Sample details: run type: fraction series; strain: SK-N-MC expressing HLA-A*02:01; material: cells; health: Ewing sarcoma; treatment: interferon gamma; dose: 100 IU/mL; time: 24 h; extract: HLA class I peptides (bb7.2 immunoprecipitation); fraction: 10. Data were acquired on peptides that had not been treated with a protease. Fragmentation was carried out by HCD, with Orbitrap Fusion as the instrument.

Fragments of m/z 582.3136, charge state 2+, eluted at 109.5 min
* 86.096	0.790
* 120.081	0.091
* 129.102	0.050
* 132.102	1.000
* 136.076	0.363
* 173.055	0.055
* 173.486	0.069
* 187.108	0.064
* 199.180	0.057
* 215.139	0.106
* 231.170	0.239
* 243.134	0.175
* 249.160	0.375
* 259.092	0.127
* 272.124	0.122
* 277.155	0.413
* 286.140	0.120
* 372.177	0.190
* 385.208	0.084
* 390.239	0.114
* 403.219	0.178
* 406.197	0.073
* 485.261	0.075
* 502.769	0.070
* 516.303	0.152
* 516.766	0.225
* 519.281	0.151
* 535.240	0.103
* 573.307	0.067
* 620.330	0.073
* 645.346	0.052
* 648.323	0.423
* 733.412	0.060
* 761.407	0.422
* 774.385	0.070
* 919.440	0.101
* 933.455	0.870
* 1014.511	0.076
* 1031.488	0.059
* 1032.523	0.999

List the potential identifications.
YLIEEIGDVL (confidence 99%)

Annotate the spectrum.
- 86.096: Imm-L/I
- 132.102: y(1)
- 136.076: Imm-Y
- 173.055: int. GD
- 215.139: int. IE-28
- 231.170: y(2)
- 243.134: int. IE
- 249.160: a(2)
- 259.092: int. EE
- 272.124: int. GDV
- 277.155: b(2)
- 286.140: int. IGD
- 372.177: int. IEE
- 385.208: y(4)-18
- 390.239: b(3)
- 403.219: y(4)
- 485.261: int. LIEE
- 516.303: y(5)
- 519.281: b(4)
- 573.307: parent-18^2+
- 620.330: a(5)
- 645.346: y(6)
- 648.323: b(5)
- 733.412: a(6)
- 761.407: b(6)
- 774.385: y(7)
- 933.455: b(8)
- 1014.511: b(9)-18
- 1032.523: b(9)

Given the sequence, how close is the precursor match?
Computed m/z 582.3134, giving +0.4 ppm error.

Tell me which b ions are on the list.
b2, b3, b4, b5, b6, b8 and b9.

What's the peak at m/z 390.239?
The peak at m/z 390.239 comes from b(3), that is, the first 3 residues (YLI), charge 1+.

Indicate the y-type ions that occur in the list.
y1, y2, y4, y5, y6 and y7.